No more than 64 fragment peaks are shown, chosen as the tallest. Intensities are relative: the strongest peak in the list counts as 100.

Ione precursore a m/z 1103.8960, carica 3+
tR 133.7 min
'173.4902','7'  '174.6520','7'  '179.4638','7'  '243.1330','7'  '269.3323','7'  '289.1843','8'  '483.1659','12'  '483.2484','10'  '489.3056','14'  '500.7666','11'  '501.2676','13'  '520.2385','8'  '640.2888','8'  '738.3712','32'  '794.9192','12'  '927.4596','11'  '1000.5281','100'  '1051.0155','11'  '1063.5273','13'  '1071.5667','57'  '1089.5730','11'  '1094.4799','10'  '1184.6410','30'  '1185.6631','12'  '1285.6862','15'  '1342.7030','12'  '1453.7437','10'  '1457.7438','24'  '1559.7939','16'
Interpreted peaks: y3 289.1843 | y5 489.3056 | y10 1000.5281 | y10^2 500.7666 | y11 1071.5667 | y12 1184.6410 | y13 1285.6862 | y14 1342.7030 | y15 1457.7438 | y21^2 1089.5730 | b13^2 738.3712 | b14^2 794.9192 | b19^2 1063.5273 | internal LE 243.1330 | y10^2 iso1 501.2676
Peptide matches: {"VGQQTDFDKLTLEIYTN(+0.98)GTLAPDEAVSLAAK": 0.90}
Chemical formula: C146H233N35O52
Monoisotopic mass: 3308.6664 Da
Matched intensity: 72%
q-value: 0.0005
Measured neutral mass: 3308.666 Da
Order not shown by the fragments: V1-L10, T11-E13, Y15-T16, P22-V26, S27-L28, A29-K31

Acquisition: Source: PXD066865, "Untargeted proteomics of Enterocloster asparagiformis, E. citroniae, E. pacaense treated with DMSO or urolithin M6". The sample: material: cell lysate; treatment: vehicle (DMSO); time: 4 h. Digestion was done with trypsin. For these measurements the instrument was Orbitrap Fusion.